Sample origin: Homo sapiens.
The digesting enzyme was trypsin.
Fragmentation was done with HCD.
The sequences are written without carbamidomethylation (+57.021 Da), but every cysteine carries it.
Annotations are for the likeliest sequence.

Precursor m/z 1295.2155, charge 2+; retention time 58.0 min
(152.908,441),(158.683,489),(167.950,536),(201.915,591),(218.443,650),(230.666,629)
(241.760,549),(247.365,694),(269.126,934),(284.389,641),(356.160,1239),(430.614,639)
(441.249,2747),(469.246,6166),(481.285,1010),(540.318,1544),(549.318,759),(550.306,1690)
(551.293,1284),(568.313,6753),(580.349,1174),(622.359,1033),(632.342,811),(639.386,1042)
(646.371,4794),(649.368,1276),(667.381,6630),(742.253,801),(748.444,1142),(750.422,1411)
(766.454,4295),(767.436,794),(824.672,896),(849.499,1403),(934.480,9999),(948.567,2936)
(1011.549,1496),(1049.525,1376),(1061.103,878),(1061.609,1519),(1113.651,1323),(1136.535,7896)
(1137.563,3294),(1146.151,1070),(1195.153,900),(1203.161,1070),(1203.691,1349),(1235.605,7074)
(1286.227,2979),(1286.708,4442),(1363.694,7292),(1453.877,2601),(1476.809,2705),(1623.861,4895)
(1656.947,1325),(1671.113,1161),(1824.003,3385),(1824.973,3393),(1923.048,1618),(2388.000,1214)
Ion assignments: 549.318 [y4] | 646.371 [y5 +P] | 934.480 [y8 +SSN] | 1049.525 [y9 +D] | 1136.535 [y10 +S] | 1235.605 [y11 +V] | 1363.694 [y12 +K] | 1476.809 [y13 +I] | 1623.861 [y14 +F] | 1824.003 [y16 +SI] | 1923.048 [y17 +V] | 1011.549 [y18++ +V] | 1061.103 [y19++ +V] | 1146.151 [y21++ +GL] | 1203.161 [y22++ +N] | 356.160 [b4] | 469.246 [b5 +L] | 568.313 [b6 +V] | 667.381 [b7 +V] | 766.454 [b8 +V] | 1113.651 [b11 +SIF] | 1453.877 [b14 +IKV] | 550.306 [b6-H2O] | 551.293 [b6-NH3] | 649.368 [b7-H2O] | 748.444 [b8-H2O] | 948.567 [b10-H2O] | 441.249 [a5] | 540.318 [a6] | 639.386 [a7] | 1286.227 [precursor-H2O++] | 1286.708 [precursor-NH3++] | 269.126 [int PNG] | 580.349 [int PNGLVV] | 1061.609 [y19++ isotope]
Likeliest peptide: SPNGLVVVSIFIKVSDSSNPFLNR
Est. probability: 0.99
Theoretical neutral mass: 2588.3962 Da
Precursor mass error: +7.8 ppm
Share of listed intensity explained: 80%
Bonds covered: 16 of 23
Taxon: Homo sapiens
Stretches of unproven order: S1-P2, S9-I10, S17-N19, F21-R24